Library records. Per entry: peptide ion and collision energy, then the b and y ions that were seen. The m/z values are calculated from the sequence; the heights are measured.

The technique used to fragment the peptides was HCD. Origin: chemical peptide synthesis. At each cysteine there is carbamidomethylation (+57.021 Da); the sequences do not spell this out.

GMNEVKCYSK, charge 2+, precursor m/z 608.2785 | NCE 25
147.113 48 y1+
189.069 20 b2+
234.145 21 y2+
303.112 13 b3+
397.208 12 y3+
432.155 25 b4+
514.247 100 y8++
531.223 21 b5+
557.239 34 y4+
579.768 19 y9++
685.334 46 y5+
784.402 52 y6+
819.349 7 b7+
913.445 23 y7+
982.412 12 b8+
1027.488 37 y8+
1069.444 17 b9+

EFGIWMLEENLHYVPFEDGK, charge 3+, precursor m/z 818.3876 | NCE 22
147.113 2 y1+
204.134 5 y2+
277.118 8 b2+
334.140 13 b3+
447.224 15 b4+
633.303 5 b5+
692.325 13 y6+
724.346 5 y12++
764.344 2 b6+
788.868 20 y13++
791.393 7 y7+
845.410 38 y14++
910.930 45 y15++
1003.969 100 y16++
1060.511 5 y17++
1089.022 18 y18++

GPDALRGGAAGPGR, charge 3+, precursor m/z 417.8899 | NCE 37
155.081 19 b2+
165.100 5 y3++
175.119 16 y1+
229.130 1 y5++
232.140 4 y2+
270.108 10 b3+
329.193 9 y3+
334.180 1 b7++
386.215 17 y4+
399.720 6 y9++
456.262 19 y10++
457.252 13 y5+
491.781 68 y11++
528.289 5 y6+
549.294 100 y12++
585.310 6 y7+
597.821 2 y13++
642.332 36 y8+
667.352 1 b7+
923.469 3 b11+

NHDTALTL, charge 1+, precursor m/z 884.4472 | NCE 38
233.150 3 y2+
252.109 100 b2+
367.136 43 b3+
468.184 26 b4+
539.221 20 b5+
652.305 3 b6+

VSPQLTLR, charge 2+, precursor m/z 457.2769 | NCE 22
187.108 7 b2+
364.227 100 y6++
389.251 1 y3+
407.743 7 y7++
502.335 3 y4+
630.393 2 y5+
727.446 16 y6+
814.478 2 y7+

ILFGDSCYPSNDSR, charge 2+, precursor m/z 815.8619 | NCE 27
175.119 2 y1+
227.175 42 b2+
262.151 17 y2+
374.244 5 b3+
377.178 3 y3+
431.265 2 b4+
491.221 2 y4+
546.292 5 b5+
578.253 6 y5+
629.244 1 y11++
633.324 2 b6+
675.306 100 y6+
702.778 50 y12++
759.320 10 y13++
793.355 4 b7+
838.369 29 y7+
956.418 6 b8+
998.400 18 y8+
1085.432 22 y9+
1200.459 11 y10+
1257.480 38 y11+
1404.548 38 y12+
1517.633 2 y13+

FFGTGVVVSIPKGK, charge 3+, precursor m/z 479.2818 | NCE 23
204.134 1 y2+
295.144 20 b2+
315.203 2 y6++
352.166 2 b3+
364.737 6 y7++
414.271 2 y8++
429.282 19 y4+
463.805 1 y9++
492.316 7 y10++
542.366 4 y5+
542.840 4 y11++
571.351 100 y12++
609.303 5 b6+
629.398 19 y6+
644.885 23 y13++
708.372 4 b7+
728.466 11 y7+
827.535 7 y8+

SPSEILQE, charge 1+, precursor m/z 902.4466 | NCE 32
185.092 22 b2+
276.119 13 y2+
389.203 6 y3+
401.167 100 b4+
514.251 72 b5+
627.335 24 b6+